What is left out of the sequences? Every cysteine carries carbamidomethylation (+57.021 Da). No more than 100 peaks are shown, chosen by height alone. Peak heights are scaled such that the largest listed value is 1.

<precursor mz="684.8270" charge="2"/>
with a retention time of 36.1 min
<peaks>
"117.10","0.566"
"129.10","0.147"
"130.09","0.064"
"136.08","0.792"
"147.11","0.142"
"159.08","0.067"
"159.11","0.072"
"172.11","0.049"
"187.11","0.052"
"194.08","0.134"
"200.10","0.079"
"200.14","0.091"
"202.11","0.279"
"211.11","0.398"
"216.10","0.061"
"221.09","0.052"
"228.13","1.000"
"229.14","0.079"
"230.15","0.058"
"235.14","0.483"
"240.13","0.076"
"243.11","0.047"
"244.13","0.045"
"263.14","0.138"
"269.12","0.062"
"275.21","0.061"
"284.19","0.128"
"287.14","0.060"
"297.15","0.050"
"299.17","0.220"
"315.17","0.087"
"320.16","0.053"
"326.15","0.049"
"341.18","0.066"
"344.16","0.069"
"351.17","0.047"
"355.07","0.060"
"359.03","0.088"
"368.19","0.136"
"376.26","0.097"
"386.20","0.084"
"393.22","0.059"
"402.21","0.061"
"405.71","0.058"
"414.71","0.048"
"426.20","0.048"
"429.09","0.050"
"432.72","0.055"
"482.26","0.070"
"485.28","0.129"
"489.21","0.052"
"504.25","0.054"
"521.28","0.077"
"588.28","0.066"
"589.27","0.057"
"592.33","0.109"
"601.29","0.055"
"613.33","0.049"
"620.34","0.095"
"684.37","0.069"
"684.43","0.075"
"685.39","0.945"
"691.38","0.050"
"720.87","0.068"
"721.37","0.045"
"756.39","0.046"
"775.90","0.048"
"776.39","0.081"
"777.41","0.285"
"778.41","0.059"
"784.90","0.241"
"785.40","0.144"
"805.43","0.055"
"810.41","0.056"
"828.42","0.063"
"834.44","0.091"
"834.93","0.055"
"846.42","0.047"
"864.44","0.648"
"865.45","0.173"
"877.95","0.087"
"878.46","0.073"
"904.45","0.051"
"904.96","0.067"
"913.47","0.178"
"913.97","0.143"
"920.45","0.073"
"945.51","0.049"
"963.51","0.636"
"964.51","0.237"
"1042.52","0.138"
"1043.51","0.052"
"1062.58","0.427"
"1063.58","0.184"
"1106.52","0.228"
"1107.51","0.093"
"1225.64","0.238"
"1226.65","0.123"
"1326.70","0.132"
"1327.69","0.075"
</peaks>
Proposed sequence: VYGEDNAVQM(ox)VK (near certain)
Mods: oxidation on M10
Molecular formula: C58H93N15O21S
Monoisotopic mass: 1367.6391 Da
Precursor mass error: +0.2 ppm
Cleavages seen: 9 of 11
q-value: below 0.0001
Source protein: Uncharacterized protein (Esi_0035_0155, D7FYY7)
Matched peaks: 136.08 immonium Y; 235.14 a2; 1106.52 y10; 129.10 y1-H2O; 147.11 y1; 263.14 b2; 1042.52 y10-CH4SO; 620.34 y5; 1107.51 y10 isotope; 521.28 y4; 920.45 y8; 130.09 y1-NH3; 393.22 y3; 805.43 y7; 504.25 y4-NH3; 320.16 b3; 1043.51 y10-CH4SO isotope; 691.38 y6
Likely also present: VQASVGANTYVVSGQSETKK/3 at m/z 685.02, with 228.13 b2; 275.21 y2; 299.17 b3; 376.26 y3; 386.20 b4; 592.33 y5; 777.41 y7; 828.42 b9; 864.44 y8; 963.51 y9; 1062.58 y10; 1225.64 y11; 1326.70 y12

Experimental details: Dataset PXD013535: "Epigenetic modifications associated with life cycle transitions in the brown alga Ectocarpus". In terms of species, the sample is from Ectocarpus siliculosus. Experimental condition: strain: Ec32; material: histones from isolated nuclei; extract: acid-extracted histones, SDS-PAGE gel band, protease digest. Digestion protease: trypsin. These are HCD spectra acquired on Q Exactive HF-X.